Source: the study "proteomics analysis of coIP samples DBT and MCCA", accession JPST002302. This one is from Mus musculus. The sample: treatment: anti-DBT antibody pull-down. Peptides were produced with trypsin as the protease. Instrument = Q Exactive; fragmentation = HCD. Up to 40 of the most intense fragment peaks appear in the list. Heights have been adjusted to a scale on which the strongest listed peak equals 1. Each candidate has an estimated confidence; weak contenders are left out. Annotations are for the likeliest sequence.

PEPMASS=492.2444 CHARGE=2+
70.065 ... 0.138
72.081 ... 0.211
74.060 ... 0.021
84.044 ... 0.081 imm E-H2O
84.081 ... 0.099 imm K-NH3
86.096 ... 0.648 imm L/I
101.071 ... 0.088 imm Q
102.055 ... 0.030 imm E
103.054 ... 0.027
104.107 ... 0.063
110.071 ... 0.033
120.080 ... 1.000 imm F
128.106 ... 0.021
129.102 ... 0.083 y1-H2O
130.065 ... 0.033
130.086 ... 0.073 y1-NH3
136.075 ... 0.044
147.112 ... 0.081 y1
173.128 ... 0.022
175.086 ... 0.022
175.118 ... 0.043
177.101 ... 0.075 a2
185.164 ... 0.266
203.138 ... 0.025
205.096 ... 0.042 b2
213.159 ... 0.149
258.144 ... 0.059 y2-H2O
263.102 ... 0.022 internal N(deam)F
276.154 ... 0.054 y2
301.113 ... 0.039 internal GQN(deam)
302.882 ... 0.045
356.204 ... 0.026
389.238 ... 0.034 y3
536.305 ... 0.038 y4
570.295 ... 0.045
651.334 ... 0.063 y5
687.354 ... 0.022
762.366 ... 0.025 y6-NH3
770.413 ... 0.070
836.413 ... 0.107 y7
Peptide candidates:
1. FGQN(deam)FLEK - 98%
Molecular formula: C46H66N10O14
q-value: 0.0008
Organism: Mus musculus
Neutral mass: 982.474 Da
Order not fixed by the main ion series: none